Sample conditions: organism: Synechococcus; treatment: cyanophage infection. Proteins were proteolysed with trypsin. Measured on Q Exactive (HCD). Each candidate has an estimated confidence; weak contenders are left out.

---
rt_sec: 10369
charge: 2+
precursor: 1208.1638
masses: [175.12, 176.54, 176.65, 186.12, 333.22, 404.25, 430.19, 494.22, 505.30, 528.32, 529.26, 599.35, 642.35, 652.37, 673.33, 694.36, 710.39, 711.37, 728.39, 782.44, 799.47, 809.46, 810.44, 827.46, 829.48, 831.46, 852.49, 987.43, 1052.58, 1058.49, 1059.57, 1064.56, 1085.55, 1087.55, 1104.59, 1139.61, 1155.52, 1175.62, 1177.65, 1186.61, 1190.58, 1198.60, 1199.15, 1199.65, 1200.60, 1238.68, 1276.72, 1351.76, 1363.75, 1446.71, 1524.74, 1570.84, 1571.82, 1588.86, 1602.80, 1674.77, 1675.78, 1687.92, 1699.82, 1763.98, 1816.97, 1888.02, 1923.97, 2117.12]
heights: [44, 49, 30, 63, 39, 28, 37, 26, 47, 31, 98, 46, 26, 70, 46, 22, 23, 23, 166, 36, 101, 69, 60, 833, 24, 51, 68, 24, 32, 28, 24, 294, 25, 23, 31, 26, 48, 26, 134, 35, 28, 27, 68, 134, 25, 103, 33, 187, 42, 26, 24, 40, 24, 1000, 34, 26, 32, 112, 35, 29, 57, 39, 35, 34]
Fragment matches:
| m/z | ion |
|---|---|
| 186.12 | b1+ |
| 333.22 | y3+ |
| 404.25 | y4+ |
| 430.19 | TQAE internal |
| 505.30 | y5+ |
| 528.32 | b4+ |
| 599.35 | b5+ |
| 652.37 | y6+ |
| 710.39 | b6-H2O+ |
| 711.37 | b6-NH3+ |
| 728.39 | b6+ |
| 799.47 | a7+ |
| 809.46 | b7-H2O+ |
| 810.44 | b7-NH3+ |
| 827.46 | b7+ |
| 852.49 | y8+ |
| 1052.58 | b9+ |
| 1064.56 | y10+ |
| 1139.61 | b10+ |
| 1177.65 | y11+ |
| 1199.15 | parent-H2O++ |
| 1199.65 | parent-NH3++ |
| 1238.68 | b11+ |
| 1276.72 | y12+ |
| 1351.76 | b12+ |
| 1363.75 | y13+ |
| 1570.84 | y15-H2O+ |
| 1571.82 | y15-NH3+ |
| 1588.86 | y15+ |
| 1687.92 | y16+ |
| 1763.98 | b16+ |
| 1816.97 | y17+ |
| 1888.02 | y18+ |
| 2117.12 | y20+ |
Suggested sequence: [Carbamidomethyl]-KLTQAEVPQSVLPDTVFTASVK
Assignment confidence: 0.65
Alternatives: K[Carbamidomethyl]LTQAEVPQSVLPDTVFTASVK, 0.25
Localization is not certain.
Observed mass: 2414.313 Da